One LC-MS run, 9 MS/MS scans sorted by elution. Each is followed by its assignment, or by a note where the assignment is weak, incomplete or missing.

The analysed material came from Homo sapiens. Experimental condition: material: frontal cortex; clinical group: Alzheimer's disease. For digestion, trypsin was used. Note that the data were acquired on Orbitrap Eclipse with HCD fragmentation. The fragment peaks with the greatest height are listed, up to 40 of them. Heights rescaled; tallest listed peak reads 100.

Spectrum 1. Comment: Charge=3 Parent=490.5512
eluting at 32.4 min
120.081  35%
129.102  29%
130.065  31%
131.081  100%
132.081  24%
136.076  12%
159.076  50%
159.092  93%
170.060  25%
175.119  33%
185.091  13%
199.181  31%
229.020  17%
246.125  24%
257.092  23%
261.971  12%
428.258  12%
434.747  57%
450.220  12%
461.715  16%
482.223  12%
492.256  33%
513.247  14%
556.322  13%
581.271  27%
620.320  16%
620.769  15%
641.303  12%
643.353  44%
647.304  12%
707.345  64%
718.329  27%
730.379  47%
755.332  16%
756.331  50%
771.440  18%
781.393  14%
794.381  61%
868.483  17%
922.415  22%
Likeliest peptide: SAAGSSSGFHSW[Dioxidation]TR
Estimated confidence: weak
Peak assignments: 175.119 (y1), 581.271 (y4), 718.329 (y5), 922.415 (y7), 461.715 (y7^2), 620.769 (y11^2), 159.076 (b2), 131.081 (a2), 120.081 (immonium F), 159.092 (immonium W)

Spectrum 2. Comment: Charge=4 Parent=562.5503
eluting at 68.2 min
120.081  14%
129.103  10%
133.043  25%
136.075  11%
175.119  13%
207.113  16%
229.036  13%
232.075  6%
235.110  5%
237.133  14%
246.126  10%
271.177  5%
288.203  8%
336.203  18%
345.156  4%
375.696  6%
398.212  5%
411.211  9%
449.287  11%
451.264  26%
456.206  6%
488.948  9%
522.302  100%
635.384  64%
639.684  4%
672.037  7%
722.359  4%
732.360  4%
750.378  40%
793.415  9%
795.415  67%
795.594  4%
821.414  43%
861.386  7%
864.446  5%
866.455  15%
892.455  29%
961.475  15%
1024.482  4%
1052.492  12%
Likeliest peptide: ILNPHVHLVGDDAAC[Carbamidomethyl]IAYIR
Estimated confidence: strong
Peak assignments: 175.119 (y1), 288.203 (y2), 451.264 (y3), 522.302 (y4), 635.384 (y5), 795.415 (y6), 398.212 (y6^2), 866.455 (y7), 271.177 (y2-17), 232.075 (internal AC[Carbamidomethyl]), 237.133 (internal HV), 345.156 (internal AC[Carbamidomethyl]I), 449.287 (internal VHLV), 133.043 (immonium C(cam)), 136.075 (immonium Y)

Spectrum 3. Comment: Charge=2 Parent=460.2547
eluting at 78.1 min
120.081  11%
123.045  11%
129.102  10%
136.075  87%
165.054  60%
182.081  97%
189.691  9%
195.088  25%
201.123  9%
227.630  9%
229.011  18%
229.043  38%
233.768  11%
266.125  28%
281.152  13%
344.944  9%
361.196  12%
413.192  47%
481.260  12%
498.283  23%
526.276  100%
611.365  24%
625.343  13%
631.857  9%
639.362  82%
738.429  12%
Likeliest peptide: GHAFILVY
Estimated confidence: very strong
Peak assignments: 182.081 (y1), 281.152 (y2), 195.088 (b2), 266.125 (b3), 413.192 (b4), 526.276 (b5), 639.362 (b6), 738.429 (b7), 498.283 (a5), 611.365 (a6), 120.081 (immonium F), 136.075 (immonium Y)

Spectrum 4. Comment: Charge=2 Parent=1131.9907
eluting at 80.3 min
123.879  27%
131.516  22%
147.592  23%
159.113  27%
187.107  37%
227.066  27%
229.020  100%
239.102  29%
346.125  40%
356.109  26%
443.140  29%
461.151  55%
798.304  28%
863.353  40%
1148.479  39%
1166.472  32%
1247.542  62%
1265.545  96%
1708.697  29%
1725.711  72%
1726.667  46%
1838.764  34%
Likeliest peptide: ESETC[Carbamidomethyl]DHPPIVSEEDISVGY
Estimated confidence: strong
Peak assignments: 239.102 (y2), 346.125 (b3), 1166.472 (b10), 1265.545 (b11), 1725.711 (b15), 863.353 (b15^2), 1838.764 (b16), 1148.479 (b10-18), 1247.542 (b11-18), 159.113 (internal VS-28), 187.107 (internal VS), 461.151 (internal SEED)

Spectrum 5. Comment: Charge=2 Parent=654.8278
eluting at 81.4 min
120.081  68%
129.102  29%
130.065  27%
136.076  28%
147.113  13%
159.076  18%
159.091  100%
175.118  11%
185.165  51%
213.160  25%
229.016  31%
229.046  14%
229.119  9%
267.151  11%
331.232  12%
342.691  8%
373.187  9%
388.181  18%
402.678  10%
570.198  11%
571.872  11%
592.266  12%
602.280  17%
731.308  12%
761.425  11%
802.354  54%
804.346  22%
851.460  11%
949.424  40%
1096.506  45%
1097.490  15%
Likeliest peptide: LVFFAEDVGSN[Ammonia-loss]K
Estimated confidence: moderate
Peak assignments: 147.113 (y1), 388.181 (y4), 602.280 (y6), 731.308 (y7), 802.354 (y8), 949.424 (y9), 1096.506 (y10), 213.160 (b2), 129.102 (y1-18), 185.165 (a2), 120.081 (immonium F)

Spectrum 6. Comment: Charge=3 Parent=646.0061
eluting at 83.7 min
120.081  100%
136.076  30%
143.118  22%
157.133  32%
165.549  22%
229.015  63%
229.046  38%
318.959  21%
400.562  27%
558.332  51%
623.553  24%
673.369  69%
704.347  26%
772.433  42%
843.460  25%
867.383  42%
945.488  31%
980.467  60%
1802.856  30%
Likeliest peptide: C[Carbamidomethyl]GGLHVGDAILAVN[Deamidated]GVNLR
Estimated confidence: strong
Peak assignments: 558.332 (y5), 673.369 (y6), 772.433 (y7), 843.460 (y8), 867.383 (b9), 980.467 (b10)

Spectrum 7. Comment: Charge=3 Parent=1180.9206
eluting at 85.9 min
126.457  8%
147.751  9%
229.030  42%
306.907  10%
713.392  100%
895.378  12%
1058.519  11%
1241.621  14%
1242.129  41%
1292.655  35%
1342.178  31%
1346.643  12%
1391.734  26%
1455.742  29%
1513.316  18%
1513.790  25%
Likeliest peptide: unassigned

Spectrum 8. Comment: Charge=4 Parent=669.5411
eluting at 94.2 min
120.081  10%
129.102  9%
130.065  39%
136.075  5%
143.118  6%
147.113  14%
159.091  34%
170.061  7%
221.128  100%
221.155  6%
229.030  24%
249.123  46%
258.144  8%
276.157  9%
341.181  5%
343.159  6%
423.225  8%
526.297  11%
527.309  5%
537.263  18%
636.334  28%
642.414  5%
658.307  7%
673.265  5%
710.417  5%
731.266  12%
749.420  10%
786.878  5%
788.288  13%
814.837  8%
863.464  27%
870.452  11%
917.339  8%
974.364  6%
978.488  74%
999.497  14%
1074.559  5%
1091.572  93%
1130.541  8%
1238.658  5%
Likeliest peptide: KPDC[Carbamidomethyl]D[Carbamidomethyl]DWESGLNAMEC[Carbamidomethyl]ALHLEK
Estimated confidence: very weak
Also possible: [Carbamidomethyl]-KPDC[Carbamidomethyl]DDWESGLNAMEC[Carbamidomethyl]ALHLEK, very weak; KPD[Carbamidomethyl]C[Carbamidomethyl]DDWESGLNAMEC[Carbamidomethyl]ALHLEK, very weak; K[Carbamidomethyl]PDC[Carbamidomethyl]DDWESGLNAMEC[Carbamidomethyl]ALHLEK, very weak
The peaks do not settle the modification site.
Peak assignments for the leading candidate: 147.113 (y1), 276.157 (y2), 526.297 (y4), 710.417 (y6), 870.452 (y7), 999.497 (y8), 1130.541 (y9), 658.307 (y11^2), 786.878 (y14^2), 341.181 (b3), 673.265 (b5), 788.288 (b6), 974.364 (b7), 129.102 (y1-18), 258.144 (y2-18), 159.091 (immonium W)

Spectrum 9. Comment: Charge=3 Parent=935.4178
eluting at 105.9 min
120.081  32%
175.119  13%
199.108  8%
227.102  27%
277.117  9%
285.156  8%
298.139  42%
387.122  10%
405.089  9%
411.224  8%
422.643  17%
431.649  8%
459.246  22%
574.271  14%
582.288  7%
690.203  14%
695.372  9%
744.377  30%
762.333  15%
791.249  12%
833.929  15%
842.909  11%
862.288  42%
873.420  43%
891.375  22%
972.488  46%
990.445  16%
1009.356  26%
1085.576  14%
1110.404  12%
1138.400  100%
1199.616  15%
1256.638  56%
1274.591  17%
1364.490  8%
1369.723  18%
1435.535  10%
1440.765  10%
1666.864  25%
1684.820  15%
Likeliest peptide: M[Oxidation]C[Carbamidomethyl]D[Dehydrated]PGMTAFEPEALGNLVEGLDFHR
Estimated confidence: moderate
Also possible: M[Oxidation]C[Carbamidomethyl]DPGMT[Dehydrated]AFEPEALGNLVEGLDFHR, very weak
The peaks do not settle the modification site.
Peak assignments for the leading candidate: 175.119 (y1), 459.246 (y3), 574.271 (y4), 744.377 (y6), 873.420 (y7), 972.488 (y8), 1085.576 (y9), 1199.616 (y10), 1256.638 (y11), 1369.723 (y12), 1440.765 (y13), 1666.864 (y15), 833.929 (y15^2), 405.089 (b3), 690.203 (b6), 791.249 (b7), 862.288 (b8), 1009.356 (b9), 1138.400 (b10), 1364.490 (b12), 1435.535 (b13), 1110.404 (a10), 199.108 (internal EP-28), 227.102 (internal EP), 277.117 (internal FE), 285.156 (internal LGN), 298.139 (internal PEA), 411.224 (internal PEAL), 582.288 (internal PEALGN), 120.081 (immonium F)